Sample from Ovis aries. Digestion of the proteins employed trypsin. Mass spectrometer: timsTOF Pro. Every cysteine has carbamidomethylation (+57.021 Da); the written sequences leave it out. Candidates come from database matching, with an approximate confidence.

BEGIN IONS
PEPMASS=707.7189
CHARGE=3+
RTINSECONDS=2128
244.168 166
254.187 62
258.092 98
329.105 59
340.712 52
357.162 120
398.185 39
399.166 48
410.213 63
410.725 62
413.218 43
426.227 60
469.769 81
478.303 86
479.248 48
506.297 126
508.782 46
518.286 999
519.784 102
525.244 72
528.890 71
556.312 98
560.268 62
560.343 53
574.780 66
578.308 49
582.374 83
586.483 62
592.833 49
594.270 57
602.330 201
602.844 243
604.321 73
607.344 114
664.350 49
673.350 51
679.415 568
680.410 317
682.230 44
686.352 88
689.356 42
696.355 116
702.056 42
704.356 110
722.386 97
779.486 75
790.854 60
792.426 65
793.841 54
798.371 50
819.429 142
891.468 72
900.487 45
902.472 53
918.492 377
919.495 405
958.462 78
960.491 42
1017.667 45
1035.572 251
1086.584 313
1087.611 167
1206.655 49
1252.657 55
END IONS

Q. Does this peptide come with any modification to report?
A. No, none.

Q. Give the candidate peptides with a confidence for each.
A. {"KTYITDPVPAPCVPPLQPK": "99%"}

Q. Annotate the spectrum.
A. y2 at 244.168; y6 at 679.415; y8++ at 469.769; y9 at 1035.572; y9++ at 518.286; y11++ at 602.330; b4 at 506.297; b5 at 607.344; b6 at 722.386; b7 at 819.429; b7++ at 410.213; b8 at 918.492; b10 at 1086.584; b6-H2O at 704.356; b8-H2O at 900.487; a4 at 478.303; precursor-NH3+++ at 702.056; internal-PC at 258.092; internal-PCV at 357.162; internal-TYIT at 479.248; internal-PCVPPL at 664.350; b8 iso1 at 919.495

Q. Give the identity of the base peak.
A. For m/z 518.286, the assignment is y9++: the last 9 residues (PCVPPLQPK), charge 2+.